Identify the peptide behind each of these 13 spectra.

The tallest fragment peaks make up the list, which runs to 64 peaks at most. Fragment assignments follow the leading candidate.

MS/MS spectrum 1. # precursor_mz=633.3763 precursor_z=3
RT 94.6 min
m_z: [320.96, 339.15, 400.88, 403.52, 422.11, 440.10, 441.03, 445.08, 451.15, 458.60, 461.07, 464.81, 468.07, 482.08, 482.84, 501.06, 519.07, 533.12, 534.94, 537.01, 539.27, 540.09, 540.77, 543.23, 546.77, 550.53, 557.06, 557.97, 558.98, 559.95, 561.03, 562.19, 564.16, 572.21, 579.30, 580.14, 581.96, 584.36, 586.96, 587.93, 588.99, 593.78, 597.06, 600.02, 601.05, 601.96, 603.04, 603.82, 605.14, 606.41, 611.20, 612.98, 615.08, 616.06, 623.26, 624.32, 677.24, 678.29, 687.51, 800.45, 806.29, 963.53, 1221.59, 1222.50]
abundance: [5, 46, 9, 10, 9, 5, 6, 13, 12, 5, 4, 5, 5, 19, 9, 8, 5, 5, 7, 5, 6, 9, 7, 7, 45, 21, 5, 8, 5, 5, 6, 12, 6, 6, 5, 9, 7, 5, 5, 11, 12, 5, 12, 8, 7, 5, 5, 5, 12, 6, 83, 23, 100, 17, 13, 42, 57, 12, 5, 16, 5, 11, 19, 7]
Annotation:
451.15: y1 +K[TMTpro]
580.14: y2 +E
677.24: y3 +P
339.15: y3++
806.29: y4 +E
403.52: y4++
468.07: y5++ +E
606.41: y7++ +LY
800.45: b5
400.88: b5++
963.53: b6 +Y
482.08: b6++
546.77: b7++ +E
1221.59: b8 +E
611.20: b8++
562.19: y2-H2O
678.29: y3 isotope
1222.50: b8 isotope
Sequence: [TMTpro]-VLVALYEEPEK[TMTpro]
Confidence: 99%
Share of listed intensity explained: 44%; Cleavages seen: 7 of 10; Order not fixed by the main ion series: V1-A4

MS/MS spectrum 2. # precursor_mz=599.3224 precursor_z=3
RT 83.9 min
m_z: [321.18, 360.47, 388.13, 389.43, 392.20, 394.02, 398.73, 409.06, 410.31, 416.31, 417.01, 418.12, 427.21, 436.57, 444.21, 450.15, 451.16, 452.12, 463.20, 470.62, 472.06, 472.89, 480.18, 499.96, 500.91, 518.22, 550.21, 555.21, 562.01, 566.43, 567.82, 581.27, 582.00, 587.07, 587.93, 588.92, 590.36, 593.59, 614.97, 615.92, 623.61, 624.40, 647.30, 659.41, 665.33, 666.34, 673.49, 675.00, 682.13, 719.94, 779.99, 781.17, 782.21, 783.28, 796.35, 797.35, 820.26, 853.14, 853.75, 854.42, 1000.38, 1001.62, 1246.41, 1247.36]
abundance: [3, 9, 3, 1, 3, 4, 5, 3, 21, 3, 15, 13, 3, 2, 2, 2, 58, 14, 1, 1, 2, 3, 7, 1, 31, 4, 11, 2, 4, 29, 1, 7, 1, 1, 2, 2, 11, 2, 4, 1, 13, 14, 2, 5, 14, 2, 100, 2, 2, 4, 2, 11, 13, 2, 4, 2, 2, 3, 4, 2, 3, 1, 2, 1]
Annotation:
451.16: y1 +K[TMTpro]
550.21: y2 +V
665.33: y3 +D
796.35: y4 +M
398.73: y4++
392.20: b1 +[TMTpro]-S
427.21: b5++
1000.38: b6 +F
500.91: b6++
566.43: b7++ +M
1246.41: b8 +D
623.61: b8++
673.49: b9++ +V
452.12: y1 isotope
666.34: y3 isotope
797.35: y4 isotope
1247.36: b8 isotope
Sequence: [TMTpro]-SPNSYFMDVK[TMTpro]
Confidence: 99%
Share of listed intensity explained: 58%; Cleavages seen: 6 of 9; Order not fixed by the main ion series: P2-Y5

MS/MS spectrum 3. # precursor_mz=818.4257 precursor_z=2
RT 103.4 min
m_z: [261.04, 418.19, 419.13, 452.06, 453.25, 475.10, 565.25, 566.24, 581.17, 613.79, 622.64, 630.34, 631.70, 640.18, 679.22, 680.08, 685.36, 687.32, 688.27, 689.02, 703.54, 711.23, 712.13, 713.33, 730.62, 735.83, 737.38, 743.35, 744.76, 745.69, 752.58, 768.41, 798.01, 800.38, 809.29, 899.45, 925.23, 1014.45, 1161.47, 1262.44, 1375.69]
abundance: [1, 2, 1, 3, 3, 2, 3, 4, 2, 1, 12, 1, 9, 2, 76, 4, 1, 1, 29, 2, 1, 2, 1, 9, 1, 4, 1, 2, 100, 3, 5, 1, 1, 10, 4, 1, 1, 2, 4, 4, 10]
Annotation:
261.04: y2 +LE
711.23: b4
1014.45: b7 +TSD
1161.47: b8 +F
1262.44: b9 +T
1375.69: b10 +L
809.29: p-H2O++
712.13: b4 isotope
Sequence: [TMTpro]-ATYATSDFTLLE
Confidence: 90%
Share of listed intensity explained: 9%; Cleavages seen: 5 of 11; Order not fixed by the main ion series: A1-A4, T5-D7, L11-E12

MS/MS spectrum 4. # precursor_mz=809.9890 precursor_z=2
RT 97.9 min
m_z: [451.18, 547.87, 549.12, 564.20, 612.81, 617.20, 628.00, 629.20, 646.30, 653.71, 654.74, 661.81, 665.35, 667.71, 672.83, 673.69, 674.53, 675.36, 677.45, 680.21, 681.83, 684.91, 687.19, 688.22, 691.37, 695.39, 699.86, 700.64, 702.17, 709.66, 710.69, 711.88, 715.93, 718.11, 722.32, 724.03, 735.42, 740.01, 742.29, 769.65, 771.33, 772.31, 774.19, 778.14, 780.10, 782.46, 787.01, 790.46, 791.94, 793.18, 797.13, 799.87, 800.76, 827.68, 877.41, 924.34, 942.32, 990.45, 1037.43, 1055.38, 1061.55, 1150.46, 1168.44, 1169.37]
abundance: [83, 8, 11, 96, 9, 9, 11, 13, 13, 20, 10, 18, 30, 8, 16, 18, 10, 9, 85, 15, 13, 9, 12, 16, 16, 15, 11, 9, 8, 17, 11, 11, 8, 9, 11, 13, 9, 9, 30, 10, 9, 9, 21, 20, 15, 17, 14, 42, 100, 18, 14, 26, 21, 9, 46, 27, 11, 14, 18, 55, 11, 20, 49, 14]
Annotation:
451.18: y1 +K[TMTpro]
564.20: y2 +L
677.45: y3 +L
790.46: y4 +L
877.41: y5 +S
990.45: y6 +L
1061.55: y7 +A
695.39: y11++
629.20: b8
742.29: b9 +L
942.32: b11 +SL
1055.38: b12 +L
1168.44: b13 +L
924.34: b11-H2O
1037.43: b12-H2O
1150.46: b13-H2O
1169.37: b13 isotope
Sequence: TGAAGAEALSLLLK[TMTpro]
Confidence: 99%
Share of listed intensity explained: 47%; Cleavages seen: 8 of 13; Order not fixed by the main ion series: T1-A3, A4-E7

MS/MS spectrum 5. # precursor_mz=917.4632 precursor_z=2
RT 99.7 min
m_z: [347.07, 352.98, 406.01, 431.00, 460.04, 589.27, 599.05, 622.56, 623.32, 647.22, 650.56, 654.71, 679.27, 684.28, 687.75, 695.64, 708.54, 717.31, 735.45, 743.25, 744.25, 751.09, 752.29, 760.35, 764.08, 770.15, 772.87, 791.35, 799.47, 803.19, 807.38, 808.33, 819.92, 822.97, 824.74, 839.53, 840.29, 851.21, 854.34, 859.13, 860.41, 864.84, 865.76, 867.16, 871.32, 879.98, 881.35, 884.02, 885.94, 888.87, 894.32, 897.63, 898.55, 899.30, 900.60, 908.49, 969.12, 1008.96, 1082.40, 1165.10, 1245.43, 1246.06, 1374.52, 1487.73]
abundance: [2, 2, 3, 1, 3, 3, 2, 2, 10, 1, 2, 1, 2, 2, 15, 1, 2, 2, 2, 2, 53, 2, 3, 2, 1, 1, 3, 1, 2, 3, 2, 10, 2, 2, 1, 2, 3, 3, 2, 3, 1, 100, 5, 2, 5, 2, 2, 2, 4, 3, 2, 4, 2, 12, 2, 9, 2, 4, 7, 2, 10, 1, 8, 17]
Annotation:
347.07: y3 +QLS
460.04: y4 +I
589.27: y5 +E
752.29: y6 +Y
406.01: b1 +[TMTpro]-T
1082.40: b7
1245.43: b8 +Y
1374.52: b9 +E
1487.73: b10 +I
908.49: p-H2O++
Sequence: [TMTpro]-TNGDNYLYEIQLS
Confidence: 99%
Share of listed intensity explained: 18%; Cleavages seen: 5 of 12; Order not fixed by the main ion series: N2-L7, Q11-S13

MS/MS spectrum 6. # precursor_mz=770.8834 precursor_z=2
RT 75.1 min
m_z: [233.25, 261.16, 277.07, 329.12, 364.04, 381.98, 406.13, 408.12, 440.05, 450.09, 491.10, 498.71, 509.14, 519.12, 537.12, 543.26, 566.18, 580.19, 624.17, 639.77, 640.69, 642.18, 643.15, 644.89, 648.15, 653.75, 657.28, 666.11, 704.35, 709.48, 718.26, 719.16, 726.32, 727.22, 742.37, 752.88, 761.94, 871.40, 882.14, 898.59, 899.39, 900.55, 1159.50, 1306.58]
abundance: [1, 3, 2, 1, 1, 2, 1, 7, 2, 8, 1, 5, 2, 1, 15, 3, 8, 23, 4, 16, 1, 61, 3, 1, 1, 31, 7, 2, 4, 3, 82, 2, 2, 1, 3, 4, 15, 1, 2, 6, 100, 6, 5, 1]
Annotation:
381.98: y3 +FES
642.18: y5 +PY
406.13: b1 +[TMTpro]-T
543.26: b2 +H
657.28: b3 +N
899.39: b5 +LE
498.71: b6++ +P
1159.50: b7 +Y
580.19: b7++
1306.58: b8 +F
653.75: b8++
718.26: b9++ +E
624.17: y5-H2O
742.37: a4
761.94: p-H2O++
643.15: y5 isotope
900.55: b5 isotope
Sequence: [TMTpro]-THNLEPYFES
Confidence: 99%
Share of listed intensity explained: 78%; Cleavages seen: 8 of 9; Order not fixed by the main ion series: L4-E5

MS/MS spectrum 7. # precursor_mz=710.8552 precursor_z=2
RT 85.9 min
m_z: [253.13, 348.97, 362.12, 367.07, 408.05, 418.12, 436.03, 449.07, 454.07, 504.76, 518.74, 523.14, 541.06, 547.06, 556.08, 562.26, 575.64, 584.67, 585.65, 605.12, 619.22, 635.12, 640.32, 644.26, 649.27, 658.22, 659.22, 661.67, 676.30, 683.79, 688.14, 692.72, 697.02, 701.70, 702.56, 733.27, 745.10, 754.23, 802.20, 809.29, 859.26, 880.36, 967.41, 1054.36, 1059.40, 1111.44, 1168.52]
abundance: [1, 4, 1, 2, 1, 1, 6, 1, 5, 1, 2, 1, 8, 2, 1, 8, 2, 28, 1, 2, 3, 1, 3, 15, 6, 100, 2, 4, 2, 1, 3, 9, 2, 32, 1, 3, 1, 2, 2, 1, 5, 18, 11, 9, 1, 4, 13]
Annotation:
367.07: y4
454.07: y5 +S
541.06: y6 +S
688.14: y7 +F
802.20: y9 +GG
859.26: y10 +G
362.12: b1 +[TMTpro]-G
562.26: b3 +SL
619.22: b4 +G
676.30: b5 +G
733.27: b6 +G
880.36: b7 +F
967.41: b8 +S
1054.36: b9 +S
1111.44: b10 +G
1168.52: b11 +G
348.97: y4-H2O
436.03: y5-H2O
658.22: b5-H2O
701.70: p-H2O++
Sequence: [TMTpro]-GSLGGGFSSGGFS
Confidence: 99%
Share of listed intensity explained: 71%; Cleavages seen: 10 of 12; Order not fixed by the main ion series: S2-L3, F12-S13

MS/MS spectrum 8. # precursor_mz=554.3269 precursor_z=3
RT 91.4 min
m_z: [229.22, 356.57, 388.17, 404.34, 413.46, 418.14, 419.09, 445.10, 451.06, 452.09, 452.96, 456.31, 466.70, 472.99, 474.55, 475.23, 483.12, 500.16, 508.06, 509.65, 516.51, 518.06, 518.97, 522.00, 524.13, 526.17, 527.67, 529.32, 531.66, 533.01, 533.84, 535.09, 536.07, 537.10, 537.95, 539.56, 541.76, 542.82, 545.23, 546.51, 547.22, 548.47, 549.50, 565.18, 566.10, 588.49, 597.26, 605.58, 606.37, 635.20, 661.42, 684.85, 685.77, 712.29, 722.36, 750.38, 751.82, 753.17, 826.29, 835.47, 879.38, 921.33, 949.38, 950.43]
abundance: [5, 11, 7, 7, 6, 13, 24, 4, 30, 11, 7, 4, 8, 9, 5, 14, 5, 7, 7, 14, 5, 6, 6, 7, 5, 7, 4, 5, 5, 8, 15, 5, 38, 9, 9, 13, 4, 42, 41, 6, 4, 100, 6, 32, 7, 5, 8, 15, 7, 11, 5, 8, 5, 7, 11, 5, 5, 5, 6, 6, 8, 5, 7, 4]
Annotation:
451.06: y1 +K[TMTpro]
565.18: y2 +N
712.29: y3 +F
356.57: y3++
826.29: y4 +N
722.36: b4
835.47: b5 +L
418.14: b5++
949.38: b6 +N
475.23: b6++
539.56: b7-H2O++
605.58: b8++ or y8++
566.10: y2 isotope
950.43: b6 isotope
Sequence: [TMTpro]-FVGNLNFNK[TMTpro]
Confidence: 99%
Share of listed intensity explained: 25%; Cleavages seen: 5 of 8; Order not fixed by the main ion series: F1-N4

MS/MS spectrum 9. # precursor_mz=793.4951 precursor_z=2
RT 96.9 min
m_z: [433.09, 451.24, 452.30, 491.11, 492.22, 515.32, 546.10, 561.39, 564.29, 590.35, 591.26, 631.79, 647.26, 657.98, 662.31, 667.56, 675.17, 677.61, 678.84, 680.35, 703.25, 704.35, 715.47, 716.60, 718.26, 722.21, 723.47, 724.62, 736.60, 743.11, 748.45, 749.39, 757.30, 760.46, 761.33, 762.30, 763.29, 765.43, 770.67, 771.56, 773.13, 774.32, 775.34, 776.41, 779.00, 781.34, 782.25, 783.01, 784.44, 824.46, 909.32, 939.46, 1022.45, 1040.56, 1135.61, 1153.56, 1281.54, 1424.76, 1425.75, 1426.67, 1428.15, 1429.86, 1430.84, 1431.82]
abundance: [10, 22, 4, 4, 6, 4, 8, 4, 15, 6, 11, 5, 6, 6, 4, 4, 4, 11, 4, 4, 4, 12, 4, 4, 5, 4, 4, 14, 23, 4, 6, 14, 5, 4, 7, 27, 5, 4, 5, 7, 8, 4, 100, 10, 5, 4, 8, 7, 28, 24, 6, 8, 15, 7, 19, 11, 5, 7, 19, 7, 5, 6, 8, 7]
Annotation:
451.24: y1 +K[TMTpro]
564.29: y2 +L
824.46: y4 +FI
939.46: y5 +D
1040.56: y6 +T
1153.56: y7 +L
433.09: b1 +[TMTpro]-Q
546.10: b2 +L
647.26: b3 +T
762.30: b4 +D
909.32: b5 +F
1022.45: b6 +I
1135.61: b7 or y7-H2O
784.44: p-H2O++
452.30: y1 isotope
763.29: b4 isotope
Sequence: [TMTpro]-QLTDFILK[TMTpro]
Confidence: 99%
Share of listed intensity explained: 34%; Cleavages seen: 7 of 7; Order not fixed by the main ion series: none

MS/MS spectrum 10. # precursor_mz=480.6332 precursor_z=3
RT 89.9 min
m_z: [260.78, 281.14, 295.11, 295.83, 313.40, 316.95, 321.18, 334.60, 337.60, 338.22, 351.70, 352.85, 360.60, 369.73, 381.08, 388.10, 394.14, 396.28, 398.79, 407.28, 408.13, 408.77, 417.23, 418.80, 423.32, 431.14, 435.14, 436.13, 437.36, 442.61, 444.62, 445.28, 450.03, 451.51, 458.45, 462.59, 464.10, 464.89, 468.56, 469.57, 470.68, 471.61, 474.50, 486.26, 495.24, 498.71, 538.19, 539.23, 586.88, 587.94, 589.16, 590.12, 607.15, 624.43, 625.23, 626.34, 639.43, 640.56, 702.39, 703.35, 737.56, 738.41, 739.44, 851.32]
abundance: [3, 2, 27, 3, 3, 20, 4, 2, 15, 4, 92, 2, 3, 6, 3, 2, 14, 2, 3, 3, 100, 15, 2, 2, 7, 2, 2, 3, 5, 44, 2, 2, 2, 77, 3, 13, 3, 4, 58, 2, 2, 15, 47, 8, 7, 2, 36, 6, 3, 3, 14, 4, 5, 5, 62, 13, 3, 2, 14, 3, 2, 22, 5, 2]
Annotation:
538.19: y2 +SK[TMTpro]
625.23: y3 +S
738.41: y4 +L
369.73: y4++
589.16: b2 +[TMTpro]-HF
295.11: b2++
702.39: b3 +L
351.70: b3++
408.13: b4++ +L
451.51: y1 or b5++
474.50: p-H2O+++
539.23: y2 isotope
590.12: b2 isotope
626.34: y3 isotope
703.35: b3 isotope
739.44: y4 isotope
Sequence: [TMTpro]-HFLLSSK[TMTpro]
Confidence: 99%
Share of listed intensity explained: 62%; Cleavages seen: 4 of 6; Order not fixed by the main ion series: H1-F2, S6-K7

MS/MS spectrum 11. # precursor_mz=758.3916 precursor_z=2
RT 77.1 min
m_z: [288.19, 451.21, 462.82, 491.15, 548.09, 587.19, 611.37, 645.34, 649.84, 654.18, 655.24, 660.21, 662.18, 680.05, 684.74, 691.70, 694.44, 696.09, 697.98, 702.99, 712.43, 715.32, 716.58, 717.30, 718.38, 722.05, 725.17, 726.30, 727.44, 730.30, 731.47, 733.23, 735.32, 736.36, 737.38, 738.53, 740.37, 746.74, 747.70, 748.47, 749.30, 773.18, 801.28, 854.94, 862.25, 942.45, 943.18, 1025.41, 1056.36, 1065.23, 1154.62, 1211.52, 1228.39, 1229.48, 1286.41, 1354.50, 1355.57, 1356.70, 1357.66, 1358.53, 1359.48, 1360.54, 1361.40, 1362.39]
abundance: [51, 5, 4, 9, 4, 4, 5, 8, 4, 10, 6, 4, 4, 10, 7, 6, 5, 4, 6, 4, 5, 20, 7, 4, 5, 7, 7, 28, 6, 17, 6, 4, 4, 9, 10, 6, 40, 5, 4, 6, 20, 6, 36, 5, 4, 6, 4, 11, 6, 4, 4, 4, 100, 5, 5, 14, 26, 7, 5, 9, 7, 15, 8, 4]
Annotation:
288.19: y2 +LR
715.32: y7
862.25: y8 +F
1025.41: y9 +Y
491.15: b2 +[TMTpro]-GE
654.18: b3 +Y
801.28: b4 +F
1056.36: b7 +PGT
1228.39: b9 +GD
749.30: p-H2O++
1229.48: b9 isotope
Sequence: [TMTpro]-GEYFPGTGDLR
Confidence: 99%
Share of listed intensity explained: 41%; Cleavages seen: 5 of 10; Order not fixed by the main ion series: G1-E2, P5-T7, G8-D9, L10-R11

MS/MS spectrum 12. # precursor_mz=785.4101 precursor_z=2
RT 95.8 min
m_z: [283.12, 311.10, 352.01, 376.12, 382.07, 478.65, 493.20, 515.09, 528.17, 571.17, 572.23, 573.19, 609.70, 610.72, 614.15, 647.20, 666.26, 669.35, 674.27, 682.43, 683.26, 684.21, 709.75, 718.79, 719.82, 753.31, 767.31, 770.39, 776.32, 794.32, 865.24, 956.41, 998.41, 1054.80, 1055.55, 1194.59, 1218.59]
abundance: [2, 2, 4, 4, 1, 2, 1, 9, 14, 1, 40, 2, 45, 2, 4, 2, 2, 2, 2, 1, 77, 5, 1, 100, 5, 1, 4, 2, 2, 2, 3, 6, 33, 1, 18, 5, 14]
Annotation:
352.01: y3 +FAD
515.09: y4 +Y
614.15: y5 +V
998.41: y9
1194.59: y11 +PV
376.12: b1 +[TMTpro]-A
572.23: b3 +PV
669.35: b4 +P
770.39: b5 +T
956.41: b7 +GE
1055.55: b8 +V
1218.59: b9 +Y
573.19: b3 isotope
Sequence: [TMTpro]-APVPTGEVYFAD
Confidence: 99%
Share of listed intensity explained: 34%; Cleavages seen: 7 of 11; Order not fixed by the main ion series: P2-V3, G6-E7, F10-D12

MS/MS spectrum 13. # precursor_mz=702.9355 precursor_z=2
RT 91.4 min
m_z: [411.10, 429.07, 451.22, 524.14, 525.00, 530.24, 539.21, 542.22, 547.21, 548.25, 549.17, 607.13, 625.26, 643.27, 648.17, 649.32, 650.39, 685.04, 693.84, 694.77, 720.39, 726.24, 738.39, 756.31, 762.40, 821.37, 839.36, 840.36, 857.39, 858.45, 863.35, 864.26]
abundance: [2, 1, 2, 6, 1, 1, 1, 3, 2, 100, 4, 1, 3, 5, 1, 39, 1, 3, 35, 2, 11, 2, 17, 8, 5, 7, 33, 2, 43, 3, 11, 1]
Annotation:
451.22: y1 +K[TMTpro]
548.25: y2 +P
649.32: y3 +T
762.40: y4 +L
863.35: y5 +T
542.22: b5
643.27: b6 +T
756.31: b7 +L
857.39: b8 +T
524.14: b5-H2O
625.26: b6-H2O
738.39: b7-H2O
839.36: b8-H2O
693.84: p-H2O++
525.00: b5-H2O isotope
549.17: y2 isotope
650.39: y3 isotope
840.36: b8-H2O isotope
858.45: b8 isotope
864.26: y5 isotope
Sequence: DVLTITLTPK[TMTpro]
Confidence: 99%
Share of listed intensity explained: 90%; Cleavages seen: 5 of 9; Order not fixed by the main ion series: D1-I5

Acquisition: In terms of species, the sample is from Homo sapiens. The sample: strain: THP-1; material: cells, anti-FLAG immunoprecipitate; treatment: anti-FLAG pull-down; mixed bait: parental, FLAG-KANSL2, FLAG-KANSL3, FLAG-KAT8. Proteolytic enzyme: trypsin. Data were collected with CID fragmentation on Orbitrap Fusion Lumos. The fragment scans are low resolution (about ±0.5 m/z).